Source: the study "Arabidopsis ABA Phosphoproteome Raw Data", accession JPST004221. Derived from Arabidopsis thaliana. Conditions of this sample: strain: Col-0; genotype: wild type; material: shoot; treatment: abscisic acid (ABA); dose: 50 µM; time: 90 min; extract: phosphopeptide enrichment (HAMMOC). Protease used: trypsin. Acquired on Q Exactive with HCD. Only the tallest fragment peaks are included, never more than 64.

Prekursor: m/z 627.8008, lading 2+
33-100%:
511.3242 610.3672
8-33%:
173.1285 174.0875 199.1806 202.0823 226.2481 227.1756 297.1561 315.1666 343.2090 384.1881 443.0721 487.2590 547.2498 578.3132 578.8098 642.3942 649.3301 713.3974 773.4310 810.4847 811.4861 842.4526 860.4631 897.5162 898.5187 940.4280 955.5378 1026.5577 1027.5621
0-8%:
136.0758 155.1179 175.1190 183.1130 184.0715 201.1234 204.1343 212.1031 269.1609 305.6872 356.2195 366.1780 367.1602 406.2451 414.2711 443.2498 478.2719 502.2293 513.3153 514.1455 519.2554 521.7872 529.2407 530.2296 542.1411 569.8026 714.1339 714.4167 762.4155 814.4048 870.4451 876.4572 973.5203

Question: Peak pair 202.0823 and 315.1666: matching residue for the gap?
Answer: That is a gap of 113.0843, so it matches leucine or isoleucine (L/I) (residue mass 113.0841).

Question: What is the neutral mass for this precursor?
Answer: The value is 1253.587 Da, the product of (m/z − 1.00728) and 2.

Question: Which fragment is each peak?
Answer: 175.1190 y1, 343.2090 y3, 513.3153 y5, 610.3672 y6, 305.6872 y6(2+), 773.4310 y7, 940.4280 y8, 202.0823 b2, 315.1666 b3, 842.4526 y8-98, 955.5378 y9-98, 478.2719 y9-98(2+), 521.7872 y10-98(2+), 184.0715 b2-18, 297.1561 b3-18, 384.1881 b4-98, 547.2498 b5-98, 814.4048 b8-98, 174.0875 a2, 578.8098 parent-98(2+), 173.1285 int SL-28, 183.1130 int SL-18, 201.1234 int SL, 136.0758 Y immonium

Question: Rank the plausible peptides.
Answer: NSLS[Phospho]YPGLPAR
Probability correct: 0.99
Likely also present: LIESPAPGIISR (2+, m/z 626.87): 227.1756 b2, 356.2195 b3, 443.2498 b4, 642.3942 y6, 810.4847 y8, 897.5162 y9, 1026.5577 y10